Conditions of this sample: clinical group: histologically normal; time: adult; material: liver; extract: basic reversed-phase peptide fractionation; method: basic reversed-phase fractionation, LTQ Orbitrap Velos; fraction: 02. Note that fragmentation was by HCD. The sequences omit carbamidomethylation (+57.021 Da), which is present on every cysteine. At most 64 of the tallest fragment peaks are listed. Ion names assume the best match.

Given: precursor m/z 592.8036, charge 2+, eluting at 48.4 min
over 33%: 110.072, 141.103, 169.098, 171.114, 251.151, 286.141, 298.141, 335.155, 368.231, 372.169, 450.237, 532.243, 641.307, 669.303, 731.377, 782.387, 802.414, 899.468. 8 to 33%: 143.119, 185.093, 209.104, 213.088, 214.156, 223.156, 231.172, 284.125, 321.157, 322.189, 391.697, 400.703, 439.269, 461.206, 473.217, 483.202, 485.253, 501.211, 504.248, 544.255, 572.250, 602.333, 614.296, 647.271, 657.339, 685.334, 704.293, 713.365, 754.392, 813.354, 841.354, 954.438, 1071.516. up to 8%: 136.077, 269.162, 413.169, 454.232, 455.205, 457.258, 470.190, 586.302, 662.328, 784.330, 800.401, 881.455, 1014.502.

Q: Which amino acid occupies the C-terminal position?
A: Valine, i.e. V.

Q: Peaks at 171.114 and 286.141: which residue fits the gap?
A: The residue mass of aspartate (D) is 115.027, which matches the gap of 115.027.

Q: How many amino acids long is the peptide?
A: The peptide is 11 residues long.

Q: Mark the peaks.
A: {"231.172": "y2 +LV", "368.231": "y3 +H", "439.269": "y4 +A", "602.333": "y5 +Y", "731.377": "y6 +E", "802.414": "y7 +A", "899.468": "y8 +P", "450.237": "y8(2+)", "1014.502": "y9 +D", "1071.516": "y10 +G", "171.114": "b2 +LG", "286.141": "b3 +D", "454.232": "b5 +PA", "954.438": "b9", "713.365": "y6-H2O", "881.455": "y8-H2O", "143.119": "a2", "141.103": "internal-PA-CO", "169.098": "internal-PA", "185.093": "internal-DP-CO", "209.104": "internal-AH", "213.088": "internal-DP", "223.156": "internal-HL-CO", "251.151": "internal-HL", "284.125": "internal-DPA", "298.141": "internal-PAE", "322.189": "internal-AHL", "372.169": "internal-YAH", "413.169": "internal-DPAE", "461.206": "internal-PAEY", "485.253": "internal-YAHL", "501.211": "internal-EYAH", "532.243": "internal-PAEYA", "669.303": "internal-PAEYAH", "110.072": "immonium H", "136.077": "immonium Y"}

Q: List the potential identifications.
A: LGDPAEYAHLV
Confidence: 0.99